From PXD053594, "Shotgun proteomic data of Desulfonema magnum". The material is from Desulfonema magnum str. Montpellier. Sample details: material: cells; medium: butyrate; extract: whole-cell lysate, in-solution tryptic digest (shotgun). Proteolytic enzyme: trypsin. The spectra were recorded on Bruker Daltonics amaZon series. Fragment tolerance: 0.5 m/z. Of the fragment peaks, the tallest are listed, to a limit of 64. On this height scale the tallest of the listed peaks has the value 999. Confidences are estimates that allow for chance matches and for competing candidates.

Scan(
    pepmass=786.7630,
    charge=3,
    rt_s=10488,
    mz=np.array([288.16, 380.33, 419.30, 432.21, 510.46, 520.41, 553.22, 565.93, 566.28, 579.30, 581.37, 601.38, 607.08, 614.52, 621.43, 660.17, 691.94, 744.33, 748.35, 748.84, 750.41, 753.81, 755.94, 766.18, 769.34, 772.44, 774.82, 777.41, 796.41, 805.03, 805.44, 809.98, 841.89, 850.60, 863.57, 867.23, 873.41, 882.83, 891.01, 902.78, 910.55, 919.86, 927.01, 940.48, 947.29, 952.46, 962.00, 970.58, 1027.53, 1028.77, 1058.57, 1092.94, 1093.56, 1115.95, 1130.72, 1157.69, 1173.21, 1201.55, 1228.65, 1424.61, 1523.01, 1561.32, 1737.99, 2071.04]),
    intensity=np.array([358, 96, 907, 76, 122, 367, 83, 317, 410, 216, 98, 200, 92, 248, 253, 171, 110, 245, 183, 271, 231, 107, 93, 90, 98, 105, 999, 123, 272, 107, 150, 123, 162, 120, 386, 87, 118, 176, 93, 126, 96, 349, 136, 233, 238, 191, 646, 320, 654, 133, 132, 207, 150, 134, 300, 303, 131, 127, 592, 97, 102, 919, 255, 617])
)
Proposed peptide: ELGGFGVNVNAVAPGLIETTMLR
Confidence: 99%
PTMs: none
Theoretical neutral mass: 2357.2413 Da
Mass error: +11.0 ppm
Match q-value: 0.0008
Protein match: Beta-ketoacyl-ACP reductase (dnm_055550, A0A975BQT5)
Position in protein: 172-194
Species: Desulfonema magnum
Precursor neutral mass: 2357.267 Da
Order not fixed by the main ion series: E1-V9, N10-A11, P14-G15
Annotation:
288.16	y2
419.30	y3
432.21	y7^2+
520.41	y4
565.93	y10^2+
579.30	b12^2+
601.38	y11^2+
621.43	y5
691.94	b15^2+
748.84	b16^2+
750.41	y6
805.44	b17^2+
863.57	y7
873.41	b9
919.86	b19^2+
970.58	b20^2+
1058.57	b11
1092.94	b22^2+
1130.72	y10
1157.69	b12
1228.65	b13
1737.99	b18
2071.04	b21